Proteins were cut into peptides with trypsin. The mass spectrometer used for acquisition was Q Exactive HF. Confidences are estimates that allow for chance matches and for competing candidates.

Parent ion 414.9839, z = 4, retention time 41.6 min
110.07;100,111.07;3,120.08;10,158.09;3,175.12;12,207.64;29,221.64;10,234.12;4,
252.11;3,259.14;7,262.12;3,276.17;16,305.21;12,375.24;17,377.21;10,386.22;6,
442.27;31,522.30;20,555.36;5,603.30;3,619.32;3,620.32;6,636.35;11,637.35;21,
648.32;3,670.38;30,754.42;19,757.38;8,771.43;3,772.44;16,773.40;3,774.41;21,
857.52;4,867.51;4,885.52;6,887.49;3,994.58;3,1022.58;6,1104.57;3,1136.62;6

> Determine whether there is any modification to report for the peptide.
Reportable modification: yes; a TMTpro tag on the N-terminus.

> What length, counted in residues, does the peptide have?
11 residues in total.

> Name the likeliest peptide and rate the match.
[+304.2071]-HLDTLHNFVTR
Assignment confidence: confident

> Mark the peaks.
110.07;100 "immonium H",111.07;3 "?",120.08;10 "immonium F",158.09;3 "y1-NH3",175.12;12 "y1",207.64;29 "?",221.64;10 "b1++",234.12;4 "int(NF-CO)",
252.11;3 "int(HN)",259.14;7 "y2-NH3",262.12;3 "int(NF)",276.17;16 "y2",305.21;12 "tag ion",375.24;17 "y3",377.21;10 "b4-H2O++",386.22;6 "b4++",
442.27;31 "b1",522.30;20 "y4",555.36;5 "b2",603.30;3 "?",619.32;3 "y5-NH3",620.32;6 "?",636.35;11 "y5",637.35;21 "?",
648.32;3 "?",670.38;30 "b3",754.42;19 "?",757.38;8 "?",771.43;3 "b4",772.44;16 "?",773.40;3 "?",774.41;21 "?",
857.52;4 "?",867.51;4 "?",885.52;6 "?",887.49;3 "?",994.58;3 "?",1022.58;6 "?",1104.57;3 "?",1136.62;6 "?"

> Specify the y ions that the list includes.
y1, y2, y3, y4 and y5.

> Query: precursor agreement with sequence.
The m/z calculates to 414.9840, so the error is -0.2 ppm.